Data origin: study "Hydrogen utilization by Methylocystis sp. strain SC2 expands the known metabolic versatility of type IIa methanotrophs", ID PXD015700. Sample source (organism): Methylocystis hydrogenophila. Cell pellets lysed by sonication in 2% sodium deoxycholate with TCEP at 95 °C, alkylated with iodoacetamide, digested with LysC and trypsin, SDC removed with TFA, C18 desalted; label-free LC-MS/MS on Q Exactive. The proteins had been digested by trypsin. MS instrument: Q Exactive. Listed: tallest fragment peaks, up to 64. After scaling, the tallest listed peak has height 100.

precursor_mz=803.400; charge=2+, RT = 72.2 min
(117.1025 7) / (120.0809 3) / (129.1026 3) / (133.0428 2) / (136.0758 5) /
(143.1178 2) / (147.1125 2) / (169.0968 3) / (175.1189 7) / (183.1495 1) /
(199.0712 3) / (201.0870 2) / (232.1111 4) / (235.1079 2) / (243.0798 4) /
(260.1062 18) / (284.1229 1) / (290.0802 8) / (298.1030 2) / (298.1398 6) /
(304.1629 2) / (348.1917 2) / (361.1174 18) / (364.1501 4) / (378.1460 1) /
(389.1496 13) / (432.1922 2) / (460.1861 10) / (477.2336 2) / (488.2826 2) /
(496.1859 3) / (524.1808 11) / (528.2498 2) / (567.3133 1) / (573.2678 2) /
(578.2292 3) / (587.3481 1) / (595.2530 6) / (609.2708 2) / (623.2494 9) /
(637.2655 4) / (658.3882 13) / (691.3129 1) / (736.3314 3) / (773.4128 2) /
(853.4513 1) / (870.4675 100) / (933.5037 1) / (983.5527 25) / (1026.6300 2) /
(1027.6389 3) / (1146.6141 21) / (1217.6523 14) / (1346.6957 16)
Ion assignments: y1 175.1189, y2 304.1629, y4 488.2826, y5 587.3481, y6 658.3882, y7 773.4128, y8 870.4675, y9 983.5527, y10 1146.6141, y11 1217.6523, y12 1346.6957, b2 260.1062, b3 389.1496, b4 460.1861, b5 623.2494, b6 736.3314, a2 232.1111, a4 432.1922, a5 595.2530, internal EA 201.0870, internal AY 235.1079, internal PDA 284.1229, internal C[Carbamidomethyl]E 290.0802, internal AYI 348.1917, internal C[Carbamidomethyl]EA 361.1174, internal EAY 364.1501, internal EAYI 477.2336, internal C[Carbamidomethyl]EAY 524.1808, internal PDAVAI 567.3133, C(cam) immonium 133.0428, Y immonium 136.0758
Best hit: VC[Carbamidomethyl]EAYIPDAVAIER
Est. probability: 99%
Elemental formula: C70H112N18O23S
Calculated mass: 1604.7868 Da
Explained intensity: 84%
Bond coverage: 11 of 13
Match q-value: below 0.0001
Neutral mass: 1604.785 Da
Order taken from the database: V1-C2, A11-I12